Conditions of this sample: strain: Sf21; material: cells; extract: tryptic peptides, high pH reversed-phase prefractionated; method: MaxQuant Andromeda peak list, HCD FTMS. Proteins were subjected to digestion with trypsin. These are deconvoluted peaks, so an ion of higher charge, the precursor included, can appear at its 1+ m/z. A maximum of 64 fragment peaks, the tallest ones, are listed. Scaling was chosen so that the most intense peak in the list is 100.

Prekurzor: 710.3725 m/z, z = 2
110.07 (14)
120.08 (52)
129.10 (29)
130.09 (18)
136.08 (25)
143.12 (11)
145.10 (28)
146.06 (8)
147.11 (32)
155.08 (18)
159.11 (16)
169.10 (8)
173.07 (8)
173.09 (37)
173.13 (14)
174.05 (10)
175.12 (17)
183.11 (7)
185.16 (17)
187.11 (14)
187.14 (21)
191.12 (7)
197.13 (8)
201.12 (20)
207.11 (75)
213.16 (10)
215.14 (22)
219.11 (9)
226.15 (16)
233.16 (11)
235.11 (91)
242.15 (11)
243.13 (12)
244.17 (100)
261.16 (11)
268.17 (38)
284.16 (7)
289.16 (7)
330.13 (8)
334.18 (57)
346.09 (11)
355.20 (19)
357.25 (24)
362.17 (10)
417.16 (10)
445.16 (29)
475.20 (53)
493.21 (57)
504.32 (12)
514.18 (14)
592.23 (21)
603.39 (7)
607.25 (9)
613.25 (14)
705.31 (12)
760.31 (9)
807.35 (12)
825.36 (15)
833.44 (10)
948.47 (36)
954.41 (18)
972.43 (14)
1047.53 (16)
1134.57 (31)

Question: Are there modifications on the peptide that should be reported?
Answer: No, there is none to report.

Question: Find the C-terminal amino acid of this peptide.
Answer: Lysine, K.

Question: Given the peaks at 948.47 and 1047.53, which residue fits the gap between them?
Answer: That is a gap of 99.06, so it matches valine (V) (residue mass 99.07).

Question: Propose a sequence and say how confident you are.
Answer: ATLSVDDDVFLPK
Match confidence: very high, 99%
Other possibilities: none

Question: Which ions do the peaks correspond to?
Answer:
- 147.11: y1 +K
- 244.17: y2 +P
- 357.25: y3 +L
- 504.32: y4 +F
- 603.39: y5 +V
- 833.44: y7 +DD
- 948.47: y8 +D
- 1047.53: y9 +V
- 1134.57: y10 +S
- 173.09: b2 +AT
- 129.10: y1-H2O
- 130.09: y1-NH3
- 226.15: y2-H2O
- 155.08: b2-H2O
- 268.17: b3-H2O
- 355.20: b4-H2O
- 145.10: a2
- 330.13: internal VDD
- 346.09: internal DDD
- 362.17: internal DVF
- 417.16: internal SVDD
- 445.16: internal VDDD
- 120.08: F immonium

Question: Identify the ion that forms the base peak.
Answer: The peak at m/z 244.17 comes from y2, that is, the last 2 residues (PK), charge 1+.

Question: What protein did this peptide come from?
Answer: 1-phosphatidylinositol-3-phosphate 5-kinase (LOC118272527, A0A9R0ESZ6, Spodoptera frugiperda), residues 807 to 819; number of other genes with the same peptide: 2.

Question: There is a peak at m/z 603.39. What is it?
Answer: It is y5 at m/z 603.39: the last 5 residues (VFLPK), charge 1+.